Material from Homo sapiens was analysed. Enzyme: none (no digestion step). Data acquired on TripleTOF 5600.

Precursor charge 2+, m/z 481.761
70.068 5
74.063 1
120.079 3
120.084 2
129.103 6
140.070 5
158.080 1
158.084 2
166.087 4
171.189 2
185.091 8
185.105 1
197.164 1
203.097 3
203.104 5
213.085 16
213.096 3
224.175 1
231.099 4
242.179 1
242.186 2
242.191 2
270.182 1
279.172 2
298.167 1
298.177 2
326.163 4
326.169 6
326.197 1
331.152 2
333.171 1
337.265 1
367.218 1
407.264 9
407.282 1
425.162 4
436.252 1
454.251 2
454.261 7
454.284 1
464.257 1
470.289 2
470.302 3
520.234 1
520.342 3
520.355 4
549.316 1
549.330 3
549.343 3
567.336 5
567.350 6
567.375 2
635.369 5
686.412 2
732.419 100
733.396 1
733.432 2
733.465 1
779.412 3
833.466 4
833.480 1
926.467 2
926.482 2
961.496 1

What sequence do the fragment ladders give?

The precursor appears at m/z 481.761 with charge 2+; its neutral mass is 961.507 Da.

y series, read from the C-terminus, beginning at water plus a proton (19.018):
y1 166.087: +147.069 = F
y2 279.172: +113.085 = L/I
y3 407.264: +128.092 = K
y4 520.355: +113.091 = L/I
y5 635.369: +115.014 = D
y6 732.419: +97.050 = P
y7 833.480: +101.061 = T
Gap between the last y ion and the whole peptide (MH+): 129.03 = E

Peptide match ETPDIKLF; calc. mass 961.512 Da. Telling L from I takes more than these masses.

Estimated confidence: 0.95
Peak identities:
166.087 y1
279.172 y2
407.264 y3
520.355 y4
635.369 y5
732.419 y6
833.480 y7
231.099 b2
213.085 b2-H2O
425.162 b4-H2O
203.104 a2
242.186 internal IK
470.302 internal DIKL
567.350 internal PDIKL
70.068 immonium P
120.079 immonium F